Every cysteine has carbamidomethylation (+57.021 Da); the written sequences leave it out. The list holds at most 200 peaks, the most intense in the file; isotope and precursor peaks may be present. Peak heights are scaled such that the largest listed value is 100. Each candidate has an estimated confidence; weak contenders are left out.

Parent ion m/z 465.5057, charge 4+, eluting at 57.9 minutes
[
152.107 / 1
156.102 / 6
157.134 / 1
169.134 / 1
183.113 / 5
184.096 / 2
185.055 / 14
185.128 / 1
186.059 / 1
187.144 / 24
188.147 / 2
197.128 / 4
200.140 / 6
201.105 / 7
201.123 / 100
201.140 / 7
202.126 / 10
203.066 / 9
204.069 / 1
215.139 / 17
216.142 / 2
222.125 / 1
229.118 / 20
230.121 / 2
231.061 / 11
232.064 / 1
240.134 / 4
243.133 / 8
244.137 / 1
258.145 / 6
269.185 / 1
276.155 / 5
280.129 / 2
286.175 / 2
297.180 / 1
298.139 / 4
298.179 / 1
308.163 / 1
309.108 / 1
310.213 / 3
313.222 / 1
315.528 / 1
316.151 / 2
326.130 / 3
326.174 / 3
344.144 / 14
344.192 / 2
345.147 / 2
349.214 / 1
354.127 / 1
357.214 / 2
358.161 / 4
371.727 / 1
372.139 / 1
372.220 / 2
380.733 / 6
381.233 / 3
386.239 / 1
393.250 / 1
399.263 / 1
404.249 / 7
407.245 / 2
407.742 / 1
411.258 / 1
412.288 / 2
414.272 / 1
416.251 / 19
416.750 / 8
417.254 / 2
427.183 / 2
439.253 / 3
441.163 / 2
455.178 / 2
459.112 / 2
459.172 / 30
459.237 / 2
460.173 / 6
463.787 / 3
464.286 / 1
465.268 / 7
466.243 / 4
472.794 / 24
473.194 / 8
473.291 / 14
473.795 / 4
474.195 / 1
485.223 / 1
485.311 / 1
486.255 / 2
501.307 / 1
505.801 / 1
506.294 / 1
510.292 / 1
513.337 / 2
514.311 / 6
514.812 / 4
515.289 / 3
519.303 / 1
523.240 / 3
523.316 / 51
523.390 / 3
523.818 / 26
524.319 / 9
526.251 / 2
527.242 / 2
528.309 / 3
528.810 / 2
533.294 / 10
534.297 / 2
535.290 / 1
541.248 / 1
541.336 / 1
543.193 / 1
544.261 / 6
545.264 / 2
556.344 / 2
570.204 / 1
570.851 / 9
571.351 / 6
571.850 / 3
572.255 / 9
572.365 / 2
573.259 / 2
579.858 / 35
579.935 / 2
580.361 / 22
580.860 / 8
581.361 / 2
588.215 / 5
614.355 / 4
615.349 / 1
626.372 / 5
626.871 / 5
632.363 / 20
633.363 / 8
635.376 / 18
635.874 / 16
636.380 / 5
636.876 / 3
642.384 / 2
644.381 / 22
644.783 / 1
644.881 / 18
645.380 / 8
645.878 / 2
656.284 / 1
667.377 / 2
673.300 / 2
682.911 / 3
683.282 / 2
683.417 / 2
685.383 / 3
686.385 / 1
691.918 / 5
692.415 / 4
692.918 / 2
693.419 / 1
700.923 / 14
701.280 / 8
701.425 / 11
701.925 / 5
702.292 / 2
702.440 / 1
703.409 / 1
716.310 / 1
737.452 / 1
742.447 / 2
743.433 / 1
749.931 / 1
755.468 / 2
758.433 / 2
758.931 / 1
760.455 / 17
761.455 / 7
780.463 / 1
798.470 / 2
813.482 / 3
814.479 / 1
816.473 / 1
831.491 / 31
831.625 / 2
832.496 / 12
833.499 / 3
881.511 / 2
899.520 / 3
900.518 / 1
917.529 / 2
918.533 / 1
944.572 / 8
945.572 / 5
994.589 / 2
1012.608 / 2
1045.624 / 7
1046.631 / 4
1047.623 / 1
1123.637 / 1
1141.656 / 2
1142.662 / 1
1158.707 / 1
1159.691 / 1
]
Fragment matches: {"157.134": "int. LA-CO", "185.128": "int. LA", "187.144": "int. LT-CO", "188.147": "int. LT-CO+i", "197.128": "int. LT-H2O", "200.140": "int. AK", "201.123": "a2", "202.126": "a2+i", "203.066": "int. DD-CO", "204.069": "int. DD-CO+i", "215.139": "int. LT", "216.142": "int. LT+i", "229.118": "b2", "230.121": "b2+i", "231.061": "int. DD", "232.064": "int. DD+i", "243.133": "int. LE", "244.137": "int. LE+i", "258.145": "y2-H2O", "276.155": "y2", "286.175": "int. TLA", "313.222": "int. LAK", "315.528": "y8(3+)", "316.151": "a3", "326.130": "b3-H2O", "344.144": "b3", "345.147": "b3+i", "349.214": "y9(3+)", "357.214": "int. KVE", "358.161": "int. DLE", "371.727": "y6-H2O(2+)", "372.220": "y6-NH3(2+)", "380.733": "y6(2+)", "381.233": "y6(2+)+i", "386.239": "y3-H2O", "399.263": "int. LTLA", "404.249": "y3", "407.245": "y7-H2O(2+)", "407.742": "y7-NH3(2+)", "412.288": "int. LAKV", "414.272": "int. TLAK", "416.251": "y7(2+)", "416.750": "y7(2+)+i", "417.254": "y7(2+)+2i", "441.163": "b4-H2O", "459.172": "b4", "460.173": "b4+i", "463.787": "y8-H2O(2+)", "464.286": "y8-H2O(2+)+i", "472.794": "y8(2+)", "473.291": "y8(2+)+i", "473.795": "y8(2+)+2i", "485.311": "int. KVEK", "486.255": "int. VEKE", "514.311": "y9-H2O(2+)", "514.812": "y9-H2O(2+)+i", "523.316": "y9(2+)", "523.818": "y9(2+)+i", "524.319": "y9(2+)+2i", "533.294": "y4", "534.297": "y4+i", "544.261": "a5", "545.264": "a5+i", "570.851": "y10-H2O(2+)", "571.351": "y10-H2O(2+)+i", "571.850": "y10-H2O(2+)+2i", "572.255": "b5", "573.259": "b5+i", "579.858": "y10(2+)", "580.361": "y10(2+)+i", "580.860": "y10(2+)+2i", "581.361": "y10(2+)+3i", "614.355": "y5-H2O", "632.363": "y5", "633.363": "y5+i", "635.376": "y11-H2O(2+)", "635.874": "y11-H2O(2+)+i", "636.380": "y11-H2O(2+)+2i", "636.876": "y11-H2O(2+)+3i", "644.381": "y11(2+)", "644.881": "y11(2+)+i", "645.380": "y11(2+)+2i", "645.878": "y11(2+)+3i", "683.282": "b6-H2O", "691.918": "y12-H2O(2+)", "692.415": "y12-H2O(2+)+i", "692.918": "y12-H2O(2+)+2i", "693.419": "y12-H2O(2+)+3i", "700.923": "y12(2+)", "701.425": "y12(2+)+i", "701.925": "y12(2+)+2i", "742.447": "y6-H2O", "743.433": "y6-NH3", "758.433": "y13(2+)", "758.931": "y13(2+)+i", "760.455": "y6", "761.455": "y6+i", "813.482": "y7-H2O", "814.479": "y7-H2O+i", "831.491": "y7", "832.496": "y7+i", "833.499": "y7+2i", "944.572": "y8", "945.572": "y8+i", "1045.624": "y9", "1046.631": "y9+i", "1158.707": "y10"}
Best match: DIDDLELTLAKVEKEK (confidence 99%)
Molecular formula: C81H139N19O30
Precursor error: +0.1 ppm
Bonds covered: 13 of 15
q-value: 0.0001
Observed mass: 1857.994 Da
Order taken from the database: D1-I2, E15-K16

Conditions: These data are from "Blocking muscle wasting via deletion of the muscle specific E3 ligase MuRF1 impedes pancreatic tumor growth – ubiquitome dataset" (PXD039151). Taxon: Mus musculus. The sample: material: tibialis anterior muscle (pooled); extract: diGly (K-ε-GG) ubiquitin remnant peptide enrichment. Peptides were generated by digestion with trypsin. The peptide ions were fragmented by HCD; the mass spectrometer was Orbitrap Fusion Lumos.